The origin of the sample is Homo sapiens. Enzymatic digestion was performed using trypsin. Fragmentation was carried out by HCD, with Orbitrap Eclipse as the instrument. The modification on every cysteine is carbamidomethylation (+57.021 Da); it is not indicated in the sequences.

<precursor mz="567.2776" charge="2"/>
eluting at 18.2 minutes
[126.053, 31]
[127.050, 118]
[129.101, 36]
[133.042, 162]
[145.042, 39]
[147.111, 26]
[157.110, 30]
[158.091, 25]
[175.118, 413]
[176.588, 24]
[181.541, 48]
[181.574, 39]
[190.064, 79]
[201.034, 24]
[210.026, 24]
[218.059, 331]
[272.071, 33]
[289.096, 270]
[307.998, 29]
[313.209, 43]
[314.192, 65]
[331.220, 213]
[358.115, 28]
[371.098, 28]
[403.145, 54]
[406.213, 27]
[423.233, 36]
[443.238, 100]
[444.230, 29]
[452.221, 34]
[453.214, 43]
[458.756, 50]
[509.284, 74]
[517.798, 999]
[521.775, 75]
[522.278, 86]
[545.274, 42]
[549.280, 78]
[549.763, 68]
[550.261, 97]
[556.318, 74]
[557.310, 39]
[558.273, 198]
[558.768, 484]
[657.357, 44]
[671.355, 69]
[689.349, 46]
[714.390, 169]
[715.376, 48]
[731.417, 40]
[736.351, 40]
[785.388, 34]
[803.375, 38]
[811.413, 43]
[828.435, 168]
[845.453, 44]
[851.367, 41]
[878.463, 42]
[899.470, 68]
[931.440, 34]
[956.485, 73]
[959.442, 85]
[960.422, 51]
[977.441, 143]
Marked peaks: 133.04: a1+, 158.09: y1-NH3+, 175.12: y1+, 190.06: a2+, 218.06: b2+, 289.10: b3+, 313.21: y2-H2O+, 314.19: y2-NH3+, 331.22: y2+, 403.15: b4+, 423.23: y7++, 443.24: y3-NH3+, 458.76: y8++, 556.32: y4-NH3+, 558.27: precursor-H2O++, 558.77: precursor-NH3++, 657.36: y5-NH3+, 714.39: y6-NH3+, 731.42: y6+, 828.44: y7-NH3+, 845.45: y7+, 899.47: y8-NH3+, 931.44: a9+, 956.49: y9-NH3+, 959.44: b9+
Candidates, best first: {"CGANGTIERR": 0.98}
PTMs: only the fixed ones | Calculated mass: 1132.5407 Da | Precursor mass error: -0.1 ppm | Explained intensity: 54% | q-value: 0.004 | From protein: Mucin-5AC (MUC5AC, P98088) | Position in protein: 1305-1314 | Protein's organism: Homo sapiens